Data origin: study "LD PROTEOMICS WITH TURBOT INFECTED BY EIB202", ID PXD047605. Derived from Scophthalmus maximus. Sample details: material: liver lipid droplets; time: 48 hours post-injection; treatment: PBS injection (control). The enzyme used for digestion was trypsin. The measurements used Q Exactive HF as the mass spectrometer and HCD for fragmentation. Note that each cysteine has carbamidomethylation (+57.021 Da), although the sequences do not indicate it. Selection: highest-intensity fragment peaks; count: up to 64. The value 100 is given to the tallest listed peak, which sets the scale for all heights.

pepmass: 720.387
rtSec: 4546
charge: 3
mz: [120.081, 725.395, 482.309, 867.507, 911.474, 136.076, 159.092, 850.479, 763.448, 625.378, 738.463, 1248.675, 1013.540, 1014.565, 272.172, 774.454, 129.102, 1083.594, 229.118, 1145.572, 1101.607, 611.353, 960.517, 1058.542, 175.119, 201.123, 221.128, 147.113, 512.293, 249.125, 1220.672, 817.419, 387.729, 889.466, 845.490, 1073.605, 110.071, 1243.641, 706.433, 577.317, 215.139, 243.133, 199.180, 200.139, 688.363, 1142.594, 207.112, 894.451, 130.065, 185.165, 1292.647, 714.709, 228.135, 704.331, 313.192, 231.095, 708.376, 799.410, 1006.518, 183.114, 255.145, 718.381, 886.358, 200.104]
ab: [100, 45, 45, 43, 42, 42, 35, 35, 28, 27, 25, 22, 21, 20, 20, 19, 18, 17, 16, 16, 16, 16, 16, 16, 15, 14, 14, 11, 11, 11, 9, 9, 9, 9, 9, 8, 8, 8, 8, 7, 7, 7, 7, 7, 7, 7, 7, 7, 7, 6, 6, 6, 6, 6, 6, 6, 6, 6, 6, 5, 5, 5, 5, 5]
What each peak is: 120.081 = imm F, 725.395 = y(6), 482.309 = y(4), 867.507 = b(7), 911.474 = y(7), 159.092 = imm W, 850.479 = b(7)-NH3, 625.378 = b(5), 738.463 = b(6), 1248.675 = b(10), 1014.565 = b(8), 272.172 = y(2), 1083.594 = b(9)-H2O, 1145.572 = y(9), 1101.607 = b(9), 611.353 = y(5), 1058.542 = y(8), 175.119 = y(1), 512.293 = b(4), 1220.672 = a(10), 1073.605 = a(9), 215.139 = int. LE-CO, 243.133 = int. LE, 894.451 = y(7)-NH3, 1292.647 = y(10), 714.709 = prec-NH3(3+), 313.192 = b(5)(2+), 255.145 = y(2)-NH3
Top hit: RNQLLLEFSFWNEPLPR (99%)
Modifications: none
Chemical formula: C101H151N27O26
Calculated mass: 2158.1324 Da
Share of listed intensity explained: 62%
Backbone bonds with an ion: 12 of 16
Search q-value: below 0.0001
Stretches of unproven order: R1-L4, P14-L15